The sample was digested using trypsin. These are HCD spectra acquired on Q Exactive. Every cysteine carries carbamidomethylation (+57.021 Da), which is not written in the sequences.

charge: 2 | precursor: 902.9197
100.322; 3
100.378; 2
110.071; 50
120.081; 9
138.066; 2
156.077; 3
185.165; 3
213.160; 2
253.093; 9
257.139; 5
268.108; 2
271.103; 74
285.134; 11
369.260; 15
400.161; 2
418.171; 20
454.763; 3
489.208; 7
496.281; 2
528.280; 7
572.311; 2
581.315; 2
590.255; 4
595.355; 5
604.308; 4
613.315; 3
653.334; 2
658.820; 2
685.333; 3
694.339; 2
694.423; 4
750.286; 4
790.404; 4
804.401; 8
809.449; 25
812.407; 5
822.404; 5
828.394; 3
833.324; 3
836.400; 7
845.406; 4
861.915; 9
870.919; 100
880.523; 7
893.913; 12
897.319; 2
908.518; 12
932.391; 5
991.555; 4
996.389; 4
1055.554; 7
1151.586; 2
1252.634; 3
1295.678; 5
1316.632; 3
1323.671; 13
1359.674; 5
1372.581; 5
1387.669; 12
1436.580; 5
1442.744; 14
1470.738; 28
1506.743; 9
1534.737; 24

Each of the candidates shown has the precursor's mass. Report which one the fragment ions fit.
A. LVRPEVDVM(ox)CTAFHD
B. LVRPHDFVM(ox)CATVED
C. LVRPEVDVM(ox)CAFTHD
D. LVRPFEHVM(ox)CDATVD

A
Matches (b and y ions) = 23 for A, 4 for B, 17 for C and 4 for D.

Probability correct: 0.99
Marked peaks:
| m/z | ion |
|---|---|
| 870.92 | prec-CH4SO++ |
| 271.10 | y2 |
| 110.07 | imm. H |
| 1470.74 | b13-CH4SO |
| 809.45 | b7 |
| 1534.74 | b13 |
| 418.17 | y3 |
| 369.26 | b3 |
| 1323.67 | b12-CH4SO |
| 1387.67 | b12 |
| 908.52 | b8 |
| 893.91 | prec-H2O++ |
| 285.13 | int FH |
| 1506.74 | a13 |
| 253.09 | y2-H2O |
| 120.08 | imm. F |
| 1055.55 | b9 |
| 836.40 | b14++ |
| 880.52 | a8 |
| 489.21 | y4 |
| 528.28 | b9++ |
| 1372.58 | y12-CH4SO |
| 257.14 | int FH-CO |
| 1436.58 | y12 |
| 1359.67 | a12 |
| 595.36 | b5 |
| 932.39 | y8-CH4SO |
| 996.39 | y8 |
| 750.29 | y6 |
| 694.42 | b6 |
| 991.56 | b9-CH4SO |
| 590.26 | y5 |
| 185.17 | a2 |
| 1316.63 | b11 |
| 454.76 | b8++ |
| 685.33 | b12-H2O++ |
| 833.32 | y7-CH4SO |
| 1252.63 | b11-CH4SO |
| 694.34 | b12++ |
| 897.32 | y7 |
| 213.16 | b2 |
| 1151.59 | b10-CH4SO |
| 400.16 | y3-H2O |
| 658.82 | b11++ |